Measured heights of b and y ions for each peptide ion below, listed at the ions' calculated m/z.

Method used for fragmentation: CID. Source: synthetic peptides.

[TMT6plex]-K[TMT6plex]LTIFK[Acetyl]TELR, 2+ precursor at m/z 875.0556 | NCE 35
288.203 44 y2
344.703 1 y5^2
417.246 4 y3
474.779 3 y7^2
518.293 12 y4
531.360 13 b5^2
587.428 84 b1
616.413 65 b6^2
666.936 43 b7^2
688.399 15 y5
700.512 34 b2
731.458 100 b8^2
788.000 69 b9^2
801.560 30 b3
835.467 44 y6
914.644 36 b4
948.551 23 y7
1049.599 58 y8
1061.712 35 b5
1162.683 95 y9
1231.818 35 b6
1332.865 17 b7
1461.908 78 b8
1574.992 37 b9

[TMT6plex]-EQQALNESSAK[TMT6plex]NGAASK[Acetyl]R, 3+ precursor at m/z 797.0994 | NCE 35
345.224 3 y2
359.213 25 b1
432.257 10 y3
487.271 18 b2
503.294 9 y4
551.830 11 y8^2
574.331 17 y5
587.349 28 y9^2
615.330 33 b3
630.865 16 y10^2
631.352 44 y6
674.381 100 y11^2
686.367 56 b4
738.902 27 y12^2
745.395 39 y7
799.451 8 b5
822.951 37 b11^2
852.466 17 y14^2
879.973 44 b12^2
887.984 44 y15^2
908.484 20 b13^2
913.494 25 b6
944.002 63 b14^2
952.013 14 y16^2
979.521 50 b15^2
1016.043 38 y17^2
1023.037 19 b16^2
1042.537 41 b7
1102.653 16 y8
1108.090 64 b17^2
1129.569 10 b8
1173.690 6 y9
1216.601 4 b9
1260.722 6 y10
1287.638 4 b10
1347.754 7 y11
1476.797 1 y12
1590.840 3 y13
1703.924 2 y14

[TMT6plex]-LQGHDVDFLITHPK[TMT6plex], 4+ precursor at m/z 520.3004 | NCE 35
237.817 10 y4^3
305.697 4 y3^2
356.221 2 y4^2
376.276 12 y1
390.714 1 b5^2
469.305 3 y6^2
471.313 8 b2
473.328 100 y2
497.761 34 b7^2
528.334 13 b3
536.630 26 y12^3
542.839 9 y7^2
571.296 26 b8^2
600.353 20 y8^2
610.387 6 y3
627.838 28 b9^2
649.887 14 y9^2
665.393 3 b4
684.380 16 b10^2
707.401 37 y10^2
711.435 8 y4
734.904 14 b11^2
780.420 2 b5
803.433 1 b12^2
804.441 2 y12^2
824.519 2 y5
879.489 1 b6
994.516 1 b7

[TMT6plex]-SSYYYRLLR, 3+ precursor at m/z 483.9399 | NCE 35
175.119 30 y1
279.198 1 y4^2
288.203 10 y2
317.202 3 b1
360.729 4 y5^2
401.287 30 y3
404.234 25 b2
442.261 12 y6^2
523.793 6 y7^2
525.266 61 b6^2
557.388 1 y4
567.298 94 b3
581.808 35 b7^2
638.350 100 b8^2
720.452 1 y5
730.361 42 b4
893.424 6 b5

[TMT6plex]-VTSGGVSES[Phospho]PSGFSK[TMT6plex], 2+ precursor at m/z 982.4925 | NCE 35
329.239 5 b1
376.276 6 y1
430.286 4 b2
463.308 8 y2
517.318 5 b3
574.340 4 b4
610.376 5 y3
631.361 9 b5
667.398 14 y4
730.430 20 b6
754.430 3 y5
817.462 8 b7
818.377 2 y14^2
851.482 100 y6
946.504 20 b8
1018.481 5 y7
1113.503 3 b9
1234.555 7 y9
1333.624 1 y10
1354.609 1 b12
1390.645 2 y11
1447.667 2 y12
1501.677 4 b13
1534.699 2 y13
1635.746 3 y14

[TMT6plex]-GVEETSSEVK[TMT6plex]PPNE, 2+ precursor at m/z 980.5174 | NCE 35
359.156 6 y3
386.260 9 b2
456.209 57 y4
515.303 8 b3
564.809 2 y8^2
644.345 12 b4
658.848 1 y10^2
745.393 7 b5
752.917 100 b10^2
787.891 1 y12^2
801.443 14 b11^2
813.467 21 y5
832.425 7 b6
849.969 3 b12^2
906.991 20 b13^2
912.535 11 y6
919.457 7 b7
1041.578 2 y7
1048.500 21 b8
1128.610 5 y8
1147.568 27 b9
1215.642 8 y9
1316.690 6 y10
1445.732 5 y11
1504.826 64 b10
1574.775 2 y12
1673.843 2 y13

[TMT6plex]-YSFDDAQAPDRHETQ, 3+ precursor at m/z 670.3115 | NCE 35
248.124 5 y2
335.667 4 y5^2
393.234 3 b1
441.707 9 y7^2
477.225 4 y8^2
480.266 7 b2
514.226 2 y4
541.255 7 y9^2
576.773 12 y10^2
627.334 13 b3
634.287 7 y11^2
742.361 24 b4
748.354 8 b11^2
785.354 3 y6
808.850 4 y14^2
816.884 16 b12^2
857.388 67 b5
881.405 30 b13^2
882.406 100 y7
928.425 23 b6
931.929 12 b14^2
953.444 19 y8
1056.484 11 b7
1081.502 2 y9
1127.521 12 b8
1339.600 4 b10